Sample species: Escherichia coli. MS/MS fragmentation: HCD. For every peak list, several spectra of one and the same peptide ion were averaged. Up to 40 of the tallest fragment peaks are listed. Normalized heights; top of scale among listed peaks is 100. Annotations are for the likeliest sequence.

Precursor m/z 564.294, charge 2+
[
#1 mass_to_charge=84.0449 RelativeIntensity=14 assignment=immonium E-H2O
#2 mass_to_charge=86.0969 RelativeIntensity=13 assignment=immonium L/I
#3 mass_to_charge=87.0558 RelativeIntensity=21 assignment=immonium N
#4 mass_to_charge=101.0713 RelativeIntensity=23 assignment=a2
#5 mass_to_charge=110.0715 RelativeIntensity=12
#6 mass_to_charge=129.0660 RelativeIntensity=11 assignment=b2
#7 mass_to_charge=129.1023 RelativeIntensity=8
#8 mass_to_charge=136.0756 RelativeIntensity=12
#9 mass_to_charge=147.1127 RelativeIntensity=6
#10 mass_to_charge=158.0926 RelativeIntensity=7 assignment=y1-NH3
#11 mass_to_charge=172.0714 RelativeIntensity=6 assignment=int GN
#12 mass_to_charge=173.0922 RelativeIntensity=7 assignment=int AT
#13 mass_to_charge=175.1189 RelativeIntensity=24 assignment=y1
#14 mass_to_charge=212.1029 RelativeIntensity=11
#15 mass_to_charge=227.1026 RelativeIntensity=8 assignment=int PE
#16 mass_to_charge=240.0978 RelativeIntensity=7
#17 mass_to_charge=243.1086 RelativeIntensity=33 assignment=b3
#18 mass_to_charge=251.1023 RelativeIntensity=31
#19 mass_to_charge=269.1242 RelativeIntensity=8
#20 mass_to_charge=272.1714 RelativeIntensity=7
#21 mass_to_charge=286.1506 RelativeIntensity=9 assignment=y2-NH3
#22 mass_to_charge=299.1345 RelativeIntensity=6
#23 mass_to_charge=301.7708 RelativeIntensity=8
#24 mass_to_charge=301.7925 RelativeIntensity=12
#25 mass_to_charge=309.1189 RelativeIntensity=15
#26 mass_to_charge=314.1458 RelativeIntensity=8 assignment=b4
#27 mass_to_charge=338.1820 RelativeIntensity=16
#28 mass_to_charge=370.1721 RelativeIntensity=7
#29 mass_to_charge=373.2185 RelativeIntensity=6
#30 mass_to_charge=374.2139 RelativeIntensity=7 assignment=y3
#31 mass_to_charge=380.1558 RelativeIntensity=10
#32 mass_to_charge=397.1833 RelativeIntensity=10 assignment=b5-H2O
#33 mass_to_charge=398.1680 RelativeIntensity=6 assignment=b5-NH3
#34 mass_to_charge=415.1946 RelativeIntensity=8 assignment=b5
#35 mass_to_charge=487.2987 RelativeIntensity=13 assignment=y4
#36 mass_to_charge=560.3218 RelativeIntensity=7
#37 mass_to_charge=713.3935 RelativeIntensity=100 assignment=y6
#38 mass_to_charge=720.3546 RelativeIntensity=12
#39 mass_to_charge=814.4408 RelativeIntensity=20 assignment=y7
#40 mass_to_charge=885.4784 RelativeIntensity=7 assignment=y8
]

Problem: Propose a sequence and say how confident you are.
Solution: AGNATPELAQR
Posterior probability: 99%